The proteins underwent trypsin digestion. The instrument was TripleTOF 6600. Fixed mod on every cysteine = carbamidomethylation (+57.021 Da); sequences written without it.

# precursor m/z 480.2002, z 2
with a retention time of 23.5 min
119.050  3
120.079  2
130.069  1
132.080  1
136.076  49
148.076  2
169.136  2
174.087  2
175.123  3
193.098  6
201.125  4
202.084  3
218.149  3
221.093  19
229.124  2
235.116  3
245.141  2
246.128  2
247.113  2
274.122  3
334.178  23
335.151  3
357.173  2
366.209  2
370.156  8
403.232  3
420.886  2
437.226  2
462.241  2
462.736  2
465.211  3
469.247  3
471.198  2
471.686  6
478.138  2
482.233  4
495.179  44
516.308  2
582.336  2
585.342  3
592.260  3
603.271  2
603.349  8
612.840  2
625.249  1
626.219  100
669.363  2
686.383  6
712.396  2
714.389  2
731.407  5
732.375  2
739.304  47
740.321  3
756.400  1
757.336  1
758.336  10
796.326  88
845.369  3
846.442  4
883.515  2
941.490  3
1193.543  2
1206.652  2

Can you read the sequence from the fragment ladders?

The precursor is at m/z 480.2002, its charge is 2+, and its neutral mass is 958.386 Da.

Start at 19.018 (water plus a proton) and follow the y series from the C-terminus:
y2 335.151: +316.133 = a gap, perhaps C(+57.02) + R
y3 495.179: +160.028 = C(+57.02)
y4 626.219: +131.040 = M
y5 739.304: +113.085 = L/I
y6 796.326: +57.022 = G
The whole peptide (MH+) lies 163.07 above the last y ion, matching Y

b fragments, read from the N-terminus, starting with one proton (1.007):
b2 221.093: +220.086 = a gap, perhaps G + Y
b3 334.178: +113.085 = L/I
b4 465.211: +131.033 = M
b5 625.249: +160.038 = C(+57.02)
Last b ion to whole peptide (MH+, less water): 316.13 = a gap, perhaps C(+57.02) + R

Reading, N- to C-terminus: YGLMC[gap 316.133] (unresolved stretches are given as masses). L = Leu or Ile.

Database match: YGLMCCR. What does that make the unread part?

The gap of 316.133 is C[+57.0215]R, calculated 316.132.
Calculated mass 958.382 Da; observed 958.386 Da.

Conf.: 0.99
Peak identities: 335.151 is y2 | 495.179 is y3 | 626.219 is y4 | 739.304 is y5 | 370.156 is y5^2+ | 796.326 is y6 | 221.093 is b2 | 334.178 is b3 | 465.211 is b4 | 625.249 is b5 | 193.098 is a2 | 471.198 is precursor-H2O^2+ | 471.686 is precursor-NH3^2+ | 136.076 is imm Y